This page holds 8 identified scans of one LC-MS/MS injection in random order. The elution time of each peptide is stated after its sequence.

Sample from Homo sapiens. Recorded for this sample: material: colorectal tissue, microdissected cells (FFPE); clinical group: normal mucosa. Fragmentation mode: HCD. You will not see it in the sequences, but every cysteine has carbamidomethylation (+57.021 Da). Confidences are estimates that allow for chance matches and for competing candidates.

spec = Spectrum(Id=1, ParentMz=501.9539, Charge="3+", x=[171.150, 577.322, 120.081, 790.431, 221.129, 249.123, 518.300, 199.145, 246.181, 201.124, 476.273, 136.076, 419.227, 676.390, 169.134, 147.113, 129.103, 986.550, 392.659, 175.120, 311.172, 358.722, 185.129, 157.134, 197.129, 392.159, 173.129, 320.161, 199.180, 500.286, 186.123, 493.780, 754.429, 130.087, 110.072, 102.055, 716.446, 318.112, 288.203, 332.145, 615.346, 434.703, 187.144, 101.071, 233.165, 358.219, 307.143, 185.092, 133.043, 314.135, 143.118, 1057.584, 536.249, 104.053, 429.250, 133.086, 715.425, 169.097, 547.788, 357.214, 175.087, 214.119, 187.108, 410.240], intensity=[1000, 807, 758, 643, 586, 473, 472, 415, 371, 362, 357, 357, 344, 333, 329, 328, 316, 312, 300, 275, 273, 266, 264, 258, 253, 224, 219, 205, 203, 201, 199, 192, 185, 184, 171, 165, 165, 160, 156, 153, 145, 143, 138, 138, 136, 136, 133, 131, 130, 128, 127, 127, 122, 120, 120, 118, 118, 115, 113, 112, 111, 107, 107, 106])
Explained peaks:
* 147.11 = y1 +K
* 246.18 = y2 +V
* 476.27 = y4 +TE
* 577.32 = y5 +T
* 676.39 = y6 +V
* 790.43 = y7 +N
* 986.55 = y9 +PV
* 493.78 = y9++
* 1057.58 = y10 +A
* 199.15 = b2 +VV
* 518.30 = b5 +TFA
* 615.35 = b6 +P
* 129.10 = y1-H2O
* 130.09 = y1-NH3
* 357.21 = y3-H2O
* 429.25 = b4-H2O
* 500.29 = b5-H2O
* 171.15 = a2
* 169.10 = internal AP
* 169.13 = internal PV-CO
* 173.13 = internal VT-CO
* 186.12 = internal VN-CO
* 197.13 = internal PV
* 201.12 = internal VT
* 214.12 = internal VN
* 221.13 = internal TF-CO
* 249.12 = internal TF
* 311.17 = internal PVN
* 314.14 = internal TTE-H2O
* 320.16 = internal TFA
* 332.15 = internal TTE
* 410.24 = internal PVNV
* 419.23 = internal VTFA
* 102.06 = E immonium
* 120.08 = F immonium
Top hit: VVTFAPVNVTTEVK (99%)
Recorded at 130.7 min

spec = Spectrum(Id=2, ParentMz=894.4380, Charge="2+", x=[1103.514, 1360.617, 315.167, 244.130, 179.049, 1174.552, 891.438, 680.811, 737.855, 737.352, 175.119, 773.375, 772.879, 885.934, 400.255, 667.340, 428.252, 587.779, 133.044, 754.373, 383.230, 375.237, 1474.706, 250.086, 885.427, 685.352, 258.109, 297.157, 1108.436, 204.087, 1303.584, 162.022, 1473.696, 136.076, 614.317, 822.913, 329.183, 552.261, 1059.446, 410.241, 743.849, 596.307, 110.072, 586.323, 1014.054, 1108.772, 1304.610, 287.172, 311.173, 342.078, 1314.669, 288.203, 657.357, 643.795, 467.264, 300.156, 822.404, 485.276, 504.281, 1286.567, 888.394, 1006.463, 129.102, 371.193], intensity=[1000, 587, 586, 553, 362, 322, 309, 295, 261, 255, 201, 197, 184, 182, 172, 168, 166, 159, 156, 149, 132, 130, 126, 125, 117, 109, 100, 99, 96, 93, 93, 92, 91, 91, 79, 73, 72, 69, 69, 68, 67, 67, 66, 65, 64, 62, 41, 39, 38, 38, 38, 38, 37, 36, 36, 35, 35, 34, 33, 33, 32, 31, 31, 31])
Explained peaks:
* 175.12 = y1 +R
* 288.20 = y2 +L
* 375.24 = y3 +S
* 504.28 = y4 +E
* 667.34 = y5 +Y
* 754.37 = y6 +S
* 891.44 = y7 +H
* 1006.46 = y8 +D
* 1103.51 = y9 +P
* 552.26 = y9++
* 1174.55 = y10 +A
* 587.78 = y10++
* 1303.58 = y11 +E
* 1360.62 = y12 +G
* 680.81 = y12++
* 1473.70 = y13 +L
* 737.35 = y13++
* 772.88 = y14++ +A
* 822.40 = y15++ +V
* 244.13 = b3 +SGV
* 315.17 = b4 +A
* 428.25 = b5 +L
* 485.28 = b6 +G
* 614.32 = b7 +E
* 685.35 = b8 +A
* 1286.57 = y11-NH3
* 643.80 = y11-NH3++
* 297.16 = b4-H2O
* 410.24 = b5-H2O
* 467.26 = b6-H2O
* 596.31 = b7-H2O
* 287.17 = a4
* 400.26 = a5
* 586.32 = a7
* 657.36 = a8
* 885.43 = precursor-H2O++
* 258.11 = internal GEA
* 300.16 = internal LGE
* 371.19 = internal ALGE
* 110.07 = H immonium
* 136.08 = Y immonium
* 737.86 = y13++ iso1
* 773.38 = y14++ iso1
* 885.93 = precursor-H2O++ iso1
* 1474.71 = y13 iso1
Top hit: SGVALGEAPDHSYESLR (99%)
Recorded at 93.1 min

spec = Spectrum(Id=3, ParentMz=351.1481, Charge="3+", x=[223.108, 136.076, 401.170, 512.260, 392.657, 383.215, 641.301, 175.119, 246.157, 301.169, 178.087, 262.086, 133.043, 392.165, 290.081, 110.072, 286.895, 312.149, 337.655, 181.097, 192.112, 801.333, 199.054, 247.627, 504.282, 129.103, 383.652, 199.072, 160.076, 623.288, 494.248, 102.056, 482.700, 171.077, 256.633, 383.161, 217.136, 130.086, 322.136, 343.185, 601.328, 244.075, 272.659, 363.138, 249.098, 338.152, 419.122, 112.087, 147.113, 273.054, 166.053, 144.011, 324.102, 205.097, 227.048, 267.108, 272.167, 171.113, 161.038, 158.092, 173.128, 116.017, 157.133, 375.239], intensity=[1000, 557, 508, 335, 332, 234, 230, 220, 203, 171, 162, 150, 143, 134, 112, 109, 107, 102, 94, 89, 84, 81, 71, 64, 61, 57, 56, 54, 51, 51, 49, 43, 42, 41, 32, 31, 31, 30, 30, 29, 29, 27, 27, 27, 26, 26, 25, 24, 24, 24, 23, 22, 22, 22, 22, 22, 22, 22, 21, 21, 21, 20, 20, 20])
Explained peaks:
* 175.12 = y1 +R
* 246.16 = y2 +A
* 383.22 = y3 +H
* 192.11 = y3++
* 512.26 = y4 +E
* 256.63 = y4++
* 641.30 = y5 +E
* 801.33 = y6 +C
* 401.17 = y6++
* 482.70 = y7++ +Y
* 322.14 = y7+++
* 158.09 = y1-NH3
* 494.25 = y4-H2O
* 247.63 = y4-H2O++
* 623.29 = y5-H2O
* 312.15 = y5-H2O++
* 392.17 = y6-H2O++
* 392.66 = y6-NH3++
* 223.11 = a2
* 249.10 = internal EH-H2O
* 262.09 = internal CE-CO
* 267.11 = internal EH
* 290.08 = internal CE
* 324.10 = internal YC
* 419.12 = internal CEE
* 102.06 = E immonium
* 110.07 = H immonium
* 112.09 = R-NH3 immonium
* 133.04 = C(cam) immonium
* 136.08 = Y immonium
Top hit: SYCEEHAR (99%)
Recorded at 17.7 min

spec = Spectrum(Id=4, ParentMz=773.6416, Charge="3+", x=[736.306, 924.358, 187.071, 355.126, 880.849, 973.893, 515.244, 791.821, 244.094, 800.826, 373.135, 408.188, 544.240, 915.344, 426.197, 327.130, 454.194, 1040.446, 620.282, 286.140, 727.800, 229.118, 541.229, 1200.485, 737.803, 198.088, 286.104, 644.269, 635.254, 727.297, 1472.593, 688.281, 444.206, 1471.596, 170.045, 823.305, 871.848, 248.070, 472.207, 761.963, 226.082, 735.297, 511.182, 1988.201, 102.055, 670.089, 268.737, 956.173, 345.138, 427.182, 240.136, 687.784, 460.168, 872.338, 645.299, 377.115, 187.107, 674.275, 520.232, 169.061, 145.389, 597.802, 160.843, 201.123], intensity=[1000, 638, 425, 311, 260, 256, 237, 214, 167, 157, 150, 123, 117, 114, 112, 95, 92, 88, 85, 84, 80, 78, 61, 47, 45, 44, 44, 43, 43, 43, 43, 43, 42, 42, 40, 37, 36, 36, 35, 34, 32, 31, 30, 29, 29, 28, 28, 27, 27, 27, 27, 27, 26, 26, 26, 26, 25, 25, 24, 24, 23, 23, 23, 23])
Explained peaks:
* 620.28 = y5
* 1040.45 = y9
* 1200.49 = y10 +C
* 644.27 = y11++ +S
* 687.78 = y12++ +S
* 1471.60 = y13 +P
* 736.31 = y13++
* 800.83 = y14++ +E
* 880.85 = y15++ +C
* 924.36 = y16++ +S
* 973.89 = y17++ +V
* 187.07 = b2 +EG
* 244.09 = b3 +G
* 373.14 = b4 +E
* 472.21 = b5 +V
* 635.25 = y11-H2O++
* 727.30 = y13-H2O++
* 727.80 = y13-NH3++
* 791.82 = y14-H2O++
* 871.85 = y15-H2O++
* 872.34 = y15-NH3++
* 915.34 = y16-H2O++
* 169.06 = b2-H2O
* 226.08 = b3-H2O
* 355.13 = b4-H2O
* 454.19 = b5-H2O
* 541.23 = b6-H2O
* 102.06 = a1
* 345.14 = a4
* 444.21 = a5
* 187.11 = internal VS
* 201.12 = internal EV-CO
* 229.12 = internal EV
* 248.07 = internal SC
* 286.14 = internal GEV
* 377.12 = internal SCE
* 688.28 = y12++ iso1
* 1472.59 = y13 iso1
Top hit: EGGEVSCEPSSCGPHETCRPS (99%)
Recorded at 47.3 min

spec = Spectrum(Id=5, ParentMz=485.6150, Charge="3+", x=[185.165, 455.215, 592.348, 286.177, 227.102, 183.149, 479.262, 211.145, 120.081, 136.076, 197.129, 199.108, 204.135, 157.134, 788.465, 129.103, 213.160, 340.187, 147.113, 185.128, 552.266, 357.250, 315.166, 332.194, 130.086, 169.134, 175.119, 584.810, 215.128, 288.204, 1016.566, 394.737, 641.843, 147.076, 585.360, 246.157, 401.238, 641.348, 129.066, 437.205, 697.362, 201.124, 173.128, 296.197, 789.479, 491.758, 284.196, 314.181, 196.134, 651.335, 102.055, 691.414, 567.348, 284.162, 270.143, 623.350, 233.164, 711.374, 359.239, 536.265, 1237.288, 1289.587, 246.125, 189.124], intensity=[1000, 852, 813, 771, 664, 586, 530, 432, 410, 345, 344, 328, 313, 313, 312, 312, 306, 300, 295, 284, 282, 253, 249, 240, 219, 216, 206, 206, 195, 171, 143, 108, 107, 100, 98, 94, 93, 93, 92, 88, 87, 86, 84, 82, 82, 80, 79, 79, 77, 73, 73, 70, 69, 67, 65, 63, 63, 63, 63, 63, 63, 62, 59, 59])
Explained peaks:
* 147.11 = y1 +K
* 204.14 = y2 +G
* 332.19 = y3 +Q
* 479.26 = y4 +F
* 592.35 = y5 +L
* 691.41 = y6 +V
* 788.47 = y7 +P
* 394.74 = y7++
* 213.16 = b2 +VL
* 129.10 = y1-H2O
* 130.09 = y1-NH3
* 314.18 = y3-H2O
* 315.17 = y3-NH3
* 185.17 = a2
* 340.19 = internal LPE
* 455.22 = internal PEID
* 552.27 = internal PEIDP
* 651.34 = internal PEIDPV
* 102.06 = E immonium
* 120.08 = F immonium
Top hit: VLPEIDPVLFQGK (99%)
Recorded at 176.1 min

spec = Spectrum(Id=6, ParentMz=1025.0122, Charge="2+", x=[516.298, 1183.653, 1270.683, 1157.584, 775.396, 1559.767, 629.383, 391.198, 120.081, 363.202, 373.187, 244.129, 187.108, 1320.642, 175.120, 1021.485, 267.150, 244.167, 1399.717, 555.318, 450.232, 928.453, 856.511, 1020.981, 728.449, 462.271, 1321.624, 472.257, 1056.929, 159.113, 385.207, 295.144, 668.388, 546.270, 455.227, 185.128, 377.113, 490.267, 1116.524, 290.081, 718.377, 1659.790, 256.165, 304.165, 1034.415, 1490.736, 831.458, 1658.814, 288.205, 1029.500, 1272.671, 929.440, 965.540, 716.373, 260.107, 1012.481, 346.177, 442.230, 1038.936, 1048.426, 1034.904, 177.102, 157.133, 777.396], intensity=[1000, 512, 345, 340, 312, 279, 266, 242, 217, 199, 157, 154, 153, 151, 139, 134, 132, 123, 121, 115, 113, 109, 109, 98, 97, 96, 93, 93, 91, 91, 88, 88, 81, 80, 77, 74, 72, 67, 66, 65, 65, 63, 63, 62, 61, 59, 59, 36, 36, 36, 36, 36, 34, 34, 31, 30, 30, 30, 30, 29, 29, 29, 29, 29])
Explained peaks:
* 175.12 = y1 +R
* 288.21 = y2 +L
* 516.30 = y4 +PM
* 629.38 = y5 +L
* 728.45 = y6 +V
* 856.51 = y7 +Q
* 1183.65 = y10 +PTE
* 1270.68 = y11 +S
* 1399.72 = y12 +E
* 1559.77 = y13 +C
* 1658.81 = y14 +V
* 187.11 = b2 +SV
* 244.13 = b3 +G
* 391.20 = b4 +F
* 490.27 = b5 +V
* 373.19 = b4-H2O
* 472.26 = b5-H2O
* 159.11 = a2
* 363.20 = a4
* 462.27 = a5
* 260.11 = internal VC
* 290.08 = internal CE
* 304.17 = internal VGF
* 377.11 = internal CES
* 120.08 = F immonium
Top hit: SVGFVCESPTEQVLPMLR (99%)
Recorded at 187.0 min

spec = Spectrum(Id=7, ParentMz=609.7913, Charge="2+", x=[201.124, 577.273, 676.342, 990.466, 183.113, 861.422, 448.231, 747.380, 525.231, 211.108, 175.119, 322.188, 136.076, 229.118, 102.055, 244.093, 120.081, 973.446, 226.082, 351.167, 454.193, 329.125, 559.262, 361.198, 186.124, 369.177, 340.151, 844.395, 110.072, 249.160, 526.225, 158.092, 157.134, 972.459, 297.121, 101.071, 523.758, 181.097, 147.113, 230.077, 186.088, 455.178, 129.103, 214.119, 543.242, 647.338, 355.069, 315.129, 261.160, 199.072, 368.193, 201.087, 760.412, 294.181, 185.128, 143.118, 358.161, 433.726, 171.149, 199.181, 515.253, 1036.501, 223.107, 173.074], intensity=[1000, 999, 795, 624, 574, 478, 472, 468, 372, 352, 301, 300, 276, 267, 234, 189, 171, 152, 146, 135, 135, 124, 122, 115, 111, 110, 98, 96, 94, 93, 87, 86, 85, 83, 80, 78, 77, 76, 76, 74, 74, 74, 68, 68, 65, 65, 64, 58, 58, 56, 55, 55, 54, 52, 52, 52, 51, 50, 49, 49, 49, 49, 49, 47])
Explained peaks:
* 175.12 = y1 +R
* 361.20 = y2 +W
* 448.23 = y3 +S
* 577.27 = y4 +E
* 676.34 = y5 +V
* 747.38 = y6 +A
* 861.42 = y7 +N
* 990.47 = y8 +E
* 229.12 = b2 +EV
* 358.16 = b3 +E
* 543.24 = b5 +NA
* 158.09 = y1-NH3
* 559.26 = y4-H2O
* 844.40 = y7-NH3
* 972.46 = y8-H2O
* 973.45 = y8-NH3
* 211.11 = b2-H2O
* 340.15 = b3-H2O
* 454.19 = b4-H2O
* 455.18 = b4-NH3
* 525.23 = b5-H2O
* 102.06 = a1
* 201.12 = a2
* 186.09 = internal NA
* 226.08 = internal EN-H2O
* 244.09 = internal EN
* 297.12 = internal ENA-H2O
* 315.13 = internal ENA
Top hit: EVENAVESWR (99%)
Recorded at 83.2 min

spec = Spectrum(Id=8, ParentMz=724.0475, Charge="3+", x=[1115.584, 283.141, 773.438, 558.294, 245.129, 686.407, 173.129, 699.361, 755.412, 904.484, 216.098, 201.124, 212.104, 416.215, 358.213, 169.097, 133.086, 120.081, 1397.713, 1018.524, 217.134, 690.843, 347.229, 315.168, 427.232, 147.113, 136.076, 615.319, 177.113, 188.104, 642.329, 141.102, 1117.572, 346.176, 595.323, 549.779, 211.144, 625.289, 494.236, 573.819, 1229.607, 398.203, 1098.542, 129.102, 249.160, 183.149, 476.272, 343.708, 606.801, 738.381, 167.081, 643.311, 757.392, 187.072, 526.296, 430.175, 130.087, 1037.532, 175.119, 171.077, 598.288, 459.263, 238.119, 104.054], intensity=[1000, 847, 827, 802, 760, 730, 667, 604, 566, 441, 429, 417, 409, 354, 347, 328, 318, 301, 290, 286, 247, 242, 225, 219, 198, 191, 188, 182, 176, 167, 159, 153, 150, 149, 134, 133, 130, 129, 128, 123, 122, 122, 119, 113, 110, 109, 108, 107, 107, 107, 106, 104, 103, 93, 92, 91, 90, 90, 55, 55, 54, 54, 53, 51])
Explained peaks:
* 147.11 = y1 +K
* 347.23 = y3 +SI
* 476.27 = y4 +E
* 686.41 = y6 +PL
* 343.71 = y6++
* 773.44 = y7 +S
* 904.48 = y8 +M
* 1018.52 = y9 +N
* 1115.58 = y10 +P
* 558.29 = y10++
* 1229.61 = y11 +N
* 615.32 = y11++
* 699.36 = y13++ +PA
* 201.12 = b2 +SL
* 315.17 = b3 +N
* 416.22 = b4 +T
* 129.10 = y1-H2O
* 130.09 = y1-NH3
* 1098.54 = y10-NH3
* 549.78 = y10-NH3++
* 606.80 = y11-NH3++
* 690.84 = y13-NH3++
* 398.20 = b4-H2O
* 642.33 = b6-H2O
* 643.31 = b6-NH3
* 755.41 = b7-H2O
* 1037.53 = b10-H2O
* 173.13 = a2
* 141.10 = internal PA-CO
* 169.10 = internal PA
* 183.15 = internal IP-CO
* 188.10 = internal NT-CO
* 211.14 = internal IP
* 212.10 = internal NP
* 216.10 = internal NT
* 217.13 = internal PF-CO
* 245.13 = internal PF
* 283.14 = internal PAN
* 346.18 = internal TPF
* 358.21 = internal PFI
* 430.18 = internal PNMS
* 459.26 = internal TPFI
* 494.24 = internal PANPN
* 104.05 = M immonium
* 120.08 = F immonium
Top hit: SLNTPFIPANPNMSPLESIK (99%)
Recorded at 190.1 min